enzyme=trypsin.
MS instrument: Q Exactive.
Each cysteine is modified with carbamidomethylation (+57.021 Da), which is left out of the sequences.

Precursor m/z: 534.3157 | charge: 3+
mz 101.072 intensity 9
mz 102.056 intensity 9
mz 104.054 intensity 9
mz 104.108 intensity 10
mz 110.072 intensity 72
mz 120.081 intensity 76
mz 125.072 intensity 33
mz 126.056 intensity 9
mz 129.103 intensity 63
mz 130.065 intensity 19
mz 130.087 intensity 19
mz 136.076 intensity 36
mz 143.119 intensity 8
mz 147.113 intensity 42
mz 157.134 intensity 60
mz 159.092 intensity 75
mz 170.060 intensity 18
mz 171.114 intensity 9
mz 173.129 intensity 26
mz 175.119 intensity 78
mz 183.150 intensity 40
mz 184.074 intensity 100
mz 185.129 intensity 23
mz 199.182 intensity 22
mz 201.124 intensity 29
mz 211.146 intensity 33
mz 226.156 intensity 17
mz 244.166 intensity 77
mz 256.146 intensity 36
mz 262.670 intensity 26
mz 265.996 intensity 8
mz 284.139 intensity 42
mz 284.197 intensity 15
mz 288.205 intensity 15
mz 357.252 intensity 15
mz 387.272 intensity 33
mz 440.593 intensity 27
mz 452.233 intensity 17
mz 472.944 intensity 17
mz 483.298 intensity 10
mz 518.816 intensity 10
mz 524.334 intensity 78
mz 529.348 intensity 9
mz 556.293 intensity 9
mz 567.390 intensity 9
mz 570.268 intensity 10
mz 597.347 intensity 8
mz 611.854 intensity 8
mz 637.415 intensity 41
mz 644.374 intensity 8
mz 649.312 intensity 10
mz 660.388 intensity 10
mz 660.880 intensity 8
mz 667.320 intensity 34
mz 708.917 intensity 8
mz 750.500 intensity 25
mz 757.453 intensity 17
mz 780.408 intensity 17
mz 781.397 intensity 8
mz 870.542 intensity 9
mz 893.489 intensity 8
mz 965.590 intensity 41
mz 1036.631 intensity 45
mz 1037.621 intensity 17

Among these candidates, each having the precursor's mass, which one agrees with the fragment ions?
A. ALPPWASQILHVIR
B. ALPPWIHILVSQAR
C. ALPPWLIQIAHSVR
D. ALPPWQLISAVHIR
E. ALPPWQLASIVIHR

Candidate A.

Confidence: high
Labelled peaks:
524.33 → y_4
175.12 → y_1
159.09 → W immonium
110.07 → H immonium
157.13 → a_2
1036.63 → y_9
637.42 → y_5
965.59 → y_8
667.32 → internal PPWASQ
387.27 → y_3
440.59 → y_11³⁺
262.67 → y_4²⁺
750.50 → y_6
185.13 → b_2
452.23 → internal PPWA
472.94 → y_12³⁺
288.21 → y_2
660.39 → y_11²⁺
518.82 → y_9²⁺
570.27 → internal PWASQ
483.30 → y_8²⁺
101.07 → Q immonium
611.85 → y_10²⁺
708.92 → y_12²⁺